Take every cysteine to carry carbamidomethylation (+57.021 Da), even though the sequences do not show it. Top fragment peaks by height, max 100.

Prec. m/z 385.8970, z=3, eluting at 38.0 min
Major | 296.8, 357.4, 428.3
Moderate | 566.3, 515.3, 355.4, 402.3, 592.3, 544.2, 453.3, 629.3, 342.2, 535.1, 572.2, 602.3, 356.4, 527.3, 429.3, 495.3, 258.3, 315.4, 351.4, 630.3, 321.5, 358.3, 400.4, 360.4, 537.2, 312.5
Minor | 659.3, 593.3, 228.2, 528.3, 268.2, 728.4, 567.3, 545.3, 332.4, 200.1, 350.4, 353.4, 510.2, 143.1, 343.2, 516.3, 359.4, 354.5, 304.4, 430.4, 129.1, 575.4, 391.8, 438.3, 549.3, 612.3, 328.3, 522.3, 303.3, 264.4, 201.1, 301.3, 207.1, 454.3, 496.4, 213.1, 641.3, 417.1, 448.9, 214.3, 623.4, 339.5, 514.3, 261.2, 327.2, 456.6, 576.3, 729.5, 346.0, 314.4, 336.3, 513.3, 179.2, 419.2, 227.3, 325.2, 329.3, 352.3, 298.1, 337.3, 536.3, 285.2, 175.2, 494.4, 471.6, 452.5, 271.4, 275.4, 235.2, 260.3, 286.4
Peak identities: 357.4 [y3], 428.3 [y4], 515.3 [b5], 402.3 [b4], 629.3 [b6], 527.3 [y5], 429.3 [y4 isotope], 258.3 [b5++], 315.4 [b6++], 321.5 [y6++], 358.3 [y3 isotope], 400.4 [b8++], 728.4 [b7], 516.3 [b5 isotope], 641.3 [y6], 729.5 [b7 isotope], 260.3 [y2]
Top hit: KGSELNVAPLK
Chance of being right: 99%
PTMs: none; Monoisotopic mass: 1154.6659 Da; Mass error: +2.8 ppm; Protein: Carbonic anhydrase (CAH1, Q9V396); Organism: Drosophila melanogaster; Order taken from the database: K1-E4, L10-K11

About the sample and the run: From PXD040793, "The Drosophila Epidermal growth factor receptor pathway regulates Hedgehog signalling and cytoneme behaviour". The sample derives from Drosophila melanogaster. The sample: material: whole larvae; genotype: act-Gal4, Gal80ts > UAS-Ihog-RFP; treatment: RFP-Trap pull-down of Ihog-RFP; time: 18 h transgene expression; extract: RFP-Trap immunoprecipitate. The peptides come from proteins digested with trypsin. Tandem mass spectra were obtained on LTQ Orbitrap Velos by means of CID fragmentation. MS2 resolution: low (0.5 m/z tolerance).